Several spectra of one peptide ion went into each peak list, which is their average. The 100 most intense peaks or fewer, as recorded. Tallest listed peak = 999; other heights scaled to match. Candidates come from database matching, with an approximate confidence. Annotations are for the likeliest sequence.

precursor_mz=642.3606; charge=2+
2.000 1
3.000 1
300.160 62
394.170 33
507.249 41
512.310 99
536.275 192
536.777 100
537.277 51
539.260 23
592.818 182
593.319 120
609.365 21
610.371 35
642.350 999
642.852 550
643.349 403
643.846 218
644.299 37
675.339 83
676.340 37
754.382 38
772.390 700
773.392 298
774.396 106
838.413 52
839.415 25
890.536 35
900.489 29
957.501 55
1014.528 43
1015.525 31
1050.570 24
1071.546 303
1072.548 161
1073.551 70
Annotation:
| m/z | ion |
|---|---|
| 642.350 | precursor^2 |
| 772.390 | y7 |
| 642.852 | precursor^2+i |
| 643.349 | precursor^2+2i |
| 1071.546 | y11 |
| 773.392 | y7+i |
| 643.846 | precursor^2+3i |
| 536.275 | y11^2 |
| 592.818 | y12^2 |
| 1072.548 | y11+i |
| 593.319 | y12^2+i |
| 774.396 | y7+2i |
| 536.777 | y11^2+i |
| 512.310 | b6 |
| 675.339 | y6 |
| 1073.551 | y11+2i |
| 300.160 | internal-GGGK |
| 957.501 | y9 |
| 537.277 | y11^2+2i |
| 1014.528 | y10 |
| 507.249 | y4 |
| 754.382 | y7-H2O |
| 676.340 | y6+i |
| 890.536 | b10 |
| 394.170 | y3 |
| 1015.525 | y10+i |
| 900.489 | y8 |
| 1050.570 | b11 |
| 539.260 | internal-PPALC[Carbamidomethyl] |
| 609.365 | b7 |
Proposed sequence: VIGGGKPPALC[Carbamidomethyl]SK
Match probability: 0.99
Competing matches: none in contention
Modifications: carbamidomethylation on C11
Elemental formula: C56H98N16O16S
Calculated mass: 1282.7067 Da
Explained intensity: 97%
Order taken from the database: P8-A9, S12-K13

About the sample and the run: Sample: Zea mays. Method used for fragmentation: CID.